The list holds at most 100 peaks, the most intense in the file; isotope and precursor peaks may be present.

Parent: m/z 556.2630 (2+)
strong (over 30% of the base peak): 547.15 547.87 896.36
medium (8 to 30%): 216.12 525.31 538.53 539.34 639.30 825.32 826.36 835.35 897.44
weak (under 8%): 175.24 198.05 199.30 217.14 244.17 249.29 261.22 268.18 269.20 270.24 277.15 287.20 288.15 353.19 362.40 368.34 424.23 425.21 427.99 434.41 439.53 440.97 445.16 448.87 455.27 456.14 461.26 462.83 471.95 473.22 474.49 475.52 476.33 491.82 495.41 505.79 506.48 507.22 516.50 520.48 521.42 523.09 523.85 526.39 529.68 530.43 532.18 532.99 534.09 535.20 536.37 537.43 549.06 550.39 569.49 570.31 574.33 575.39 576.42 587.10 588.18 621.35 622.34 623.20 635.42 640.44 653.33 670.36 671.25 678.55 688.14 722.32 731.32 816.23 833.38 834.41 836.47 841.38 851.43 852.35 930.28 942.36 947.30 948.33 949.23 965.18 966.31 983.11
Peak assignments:
* 216.12 = b2
* 261.22 = y2
* 287.20 = b3
* 424.23 = y3
* 425.21 = y3 iso1
* 448.87 = y7++
* 456.14 = b4-NH3
* 473.22 = b4
* 525.31 = y4
* 526.39 = y4 iso1
* 547.15 = prec-H2O++
* 639.30 = y5
* 640.44 = y5 iso1
* 671.25 = b6-NH3
* 825.32 = y6
* 826.36 = y6 iso1
* 833.38 = b7-H2O
* 834.41 = b7-NH3
* 896.36 = y7
* 897.44 = y7 iso1
* 948.33 = b8-NH3
* 949.23 = b8-NH3 iso1
Putative peptide: TNAWNTYNK (confidence 99%)
Mods: none; Molecular formula: C49H70N14O16; Backbone bonds with an ion: 6 of 8; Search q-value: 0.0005; Measured neutral mass: 1110.511 Da; Stretches of unproven order: T1-N2, N8-K9

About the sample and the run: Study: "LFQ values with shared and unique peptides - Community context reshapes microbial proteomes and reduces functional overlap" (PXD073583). Proteolysis was carried out with trypsin. Fragmentation was carried out by CID. The fragment scans are low resolution (about ±0.5 m/z).